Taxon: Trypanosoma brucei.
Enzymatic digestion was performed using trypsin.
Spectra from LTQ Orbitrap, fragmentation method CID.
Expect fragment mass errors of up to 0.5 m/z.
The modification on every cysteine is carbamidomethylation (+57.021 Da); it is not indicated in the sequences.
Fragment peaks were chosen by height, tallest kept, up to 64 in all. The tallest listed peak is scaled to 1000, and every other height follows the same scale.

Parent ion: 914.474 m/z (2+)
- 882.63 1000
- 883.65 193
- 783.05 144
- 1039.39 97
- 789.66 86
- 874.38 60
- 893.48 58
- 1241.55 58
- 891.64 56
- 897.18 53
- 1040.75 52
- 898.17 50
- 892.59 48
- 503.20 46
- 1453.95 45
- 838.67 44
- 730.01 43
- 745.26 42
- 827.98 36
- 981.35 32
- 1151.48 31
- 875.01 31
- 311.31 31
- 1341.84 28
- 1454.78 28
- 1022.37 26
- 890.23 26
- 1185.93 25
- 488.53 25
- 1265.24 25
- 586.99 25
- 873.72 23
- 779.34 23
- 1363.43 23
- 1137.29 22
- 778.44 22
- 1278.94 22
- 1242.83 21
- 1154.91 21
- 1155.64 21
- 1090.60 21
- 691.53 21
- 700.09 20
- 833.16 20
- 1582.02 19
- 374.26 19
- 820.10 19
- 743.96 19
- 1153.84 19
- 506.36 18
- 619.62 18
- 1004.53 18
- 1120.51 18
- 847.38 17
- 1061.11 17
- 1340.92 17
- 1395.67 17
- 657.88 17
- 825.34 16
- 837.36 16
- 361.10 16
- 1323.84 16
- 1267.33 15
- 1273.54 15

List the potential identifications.
1. VM(ox)QLVSDFFGGKELNK	very strong

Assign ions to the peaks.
{"374.26": "y3+", "503.20": "y4+", "745.26": "y7+", "789.66": "b7+", "874.38": "y8-H2O+", "1039.39": "y9+", "1241.55": "y11+", "1453.95": "y13+"}

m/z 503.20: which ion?
The peak at m/z 503.20 comes from y4+, that is, the last 4 residues (ELNK), charge 1+.

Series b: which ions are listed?
b7.

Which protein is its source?
Heat shock 70 kDa protein 4 (P11145), residues 349 to 364; number of other genes with the same peptide: 1.

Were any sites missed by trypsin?
Yes; the enzyme missed 1, after K12.